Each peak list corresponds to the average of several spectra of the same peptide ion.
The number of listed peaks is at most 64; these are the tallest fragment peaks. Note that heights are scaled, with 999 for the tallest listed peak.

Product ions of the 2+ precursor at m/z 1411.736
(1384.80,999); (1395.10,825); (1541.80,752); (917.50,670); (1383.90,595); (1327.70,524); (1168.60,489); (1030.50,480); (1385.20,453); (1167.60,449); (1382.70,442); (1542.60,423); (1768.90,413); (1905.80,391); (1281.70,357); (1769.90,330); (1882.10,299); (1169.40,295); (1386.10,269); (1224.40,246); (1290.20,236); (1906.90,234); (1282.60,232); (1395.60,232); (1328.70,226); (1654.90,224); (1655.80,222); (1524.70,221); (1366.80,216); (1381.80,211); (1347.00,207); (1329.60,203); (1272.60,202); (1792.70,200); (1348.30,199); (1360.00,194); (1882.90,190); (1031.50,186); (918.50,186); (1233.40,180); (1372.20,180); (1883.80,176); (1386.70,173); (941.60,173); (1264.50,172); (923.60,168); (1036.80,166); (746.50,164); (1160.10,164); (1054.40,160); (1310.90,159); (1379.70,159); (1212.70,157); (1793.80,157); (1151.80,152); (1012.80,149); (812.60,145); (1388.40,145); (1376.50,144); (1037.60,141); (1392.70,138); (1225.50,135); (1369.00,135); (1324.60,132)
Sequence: MLNKPVEELNIITC(+57.02)HLGNGGSVSAIR
Reliability: 0.90
Mods: carbamidomethylation on C14
Molecular formula: C120H204N36O38S2
Calculated monoisotopic mass: 2821.4579 Da
Explained intensity: 39%
Cleavages seen: 9 of 25
Order taken from the database: M1-E8, I12-T13, G17-N18, G19-R26
Marked peaks: 746.50 (y8) | 917.50 (y10) | 1030.50 (y11) | 1167.60 (y12) | 1327.70 (y13) | 1541.80 (y15) | 1654.90 (y16) | 1768.90 (y17) | 1882.10 (y18) | 1168.60 (b10) | 1281.70 (b11) | 1366.80 (a12) | 941.60 (b8 or y18^2) | 918.50 (y10 iso1) | 1031.50 (y11 iso1) | 1169.40 (b10 iso1) | 1282.60 (b11 iso1) | 1328.70 (y13 iso1) | 1769.90 (y17 iso1) | 1882.90 (y18 iso1)

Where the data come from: Origin (species): Escherichia coli. Fragmentation was done with CID. Fragment tolerance: 0.5 m/z.